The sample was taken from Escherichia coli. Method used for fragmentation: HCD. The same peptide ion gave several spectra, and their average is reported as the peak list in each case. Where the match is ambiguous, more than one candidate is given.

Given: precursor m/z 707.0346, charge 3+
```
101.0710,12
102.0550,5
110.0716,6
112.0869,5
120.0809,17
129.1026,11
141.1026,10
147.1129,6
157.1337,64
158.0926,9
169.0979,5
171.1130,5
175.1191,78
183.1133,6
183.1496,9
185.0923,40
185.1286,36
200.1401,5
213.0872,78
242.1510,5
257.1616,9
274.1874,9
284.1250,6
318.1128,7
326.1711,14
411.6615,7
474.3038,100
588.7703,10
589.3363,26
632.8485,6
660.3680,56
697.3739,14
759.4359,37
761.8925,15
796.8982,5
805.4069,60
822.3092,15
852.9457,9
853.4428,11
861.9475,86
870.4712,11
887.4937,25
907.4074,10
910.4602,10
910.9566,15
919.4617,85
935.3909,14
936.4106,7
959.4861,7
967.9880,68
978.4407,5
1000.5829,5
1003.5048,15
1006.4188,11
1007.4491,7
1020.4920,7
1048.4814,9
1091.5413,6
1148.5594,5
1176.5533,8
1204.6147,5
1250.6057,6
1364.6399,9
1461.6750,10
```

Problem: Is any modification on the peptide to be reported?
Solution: Yes, modified as follows: a sodium ion in place of a proton on E9.

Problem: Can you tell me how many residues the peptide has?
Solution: It contains 19 residues.

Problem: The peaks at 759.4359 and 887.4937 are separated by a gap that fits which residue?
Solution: The spacing comes out at 128.0578. That corresponds to glutamine (Q), residue mass 128.0586.

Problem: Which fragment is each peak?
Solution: [(175.1191, "y1"), (274.1874, "y2"), (474.3038, "y4"), (589.3363, "y5"), (660.3680, "y6"), (759.4359, "y7"), (887.4937, "y8"), (1000.5829, "y9"), (632.8485, "y11(2+)"), (697.3739, "y12(2+)"), (761.8925, "y13(2+)"), (805.4069, "y14(2+)"), (861.9475, "y15(2+)"), (919.4617, "y16(2+)"), (967.9880, "y17(2+)"), (1003.5048, "y18(2+)"), (185.1286, "b2"), (158.0926, "y1-17"), (257.1616, "y2-17"), (870.4712, "y8-17"), (796.8982, "y14-17(2+)"), (852.9457, "y15-18(2+)"), (853.4428, "y15-17(2+)"), (910.4602, "y16-18(2+)"), (910.9566, "y16-17(2+)"), (157.1337, "a2"), (141.1026, "int(AP-28)"), (169.0979, "int(AP)"), (171.1130, "int(VA)"), (185.0923, "int(PD-28)"), (213.0872, "int(PD)"), (242.1510, "int(IQ)"), (284.1250, "int(APD)"), (326.1711, "int(PDL)"), (101.0710, "imm(Q)"), (102.0550, "imm(E)"), (112.0869, "imm(R-17)")]

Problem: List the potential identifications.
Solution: IAPDLSEEELIQVADSLVR with a sodium ion in place of a proton (+21.982 Da) (unlocalised) 0.99

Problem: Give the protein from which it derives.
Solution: Dihydroorotate dehydrogenase (quinone) (pyrD, P0A7E1), residues 218 to 236.

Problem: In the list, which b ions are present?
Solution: b2.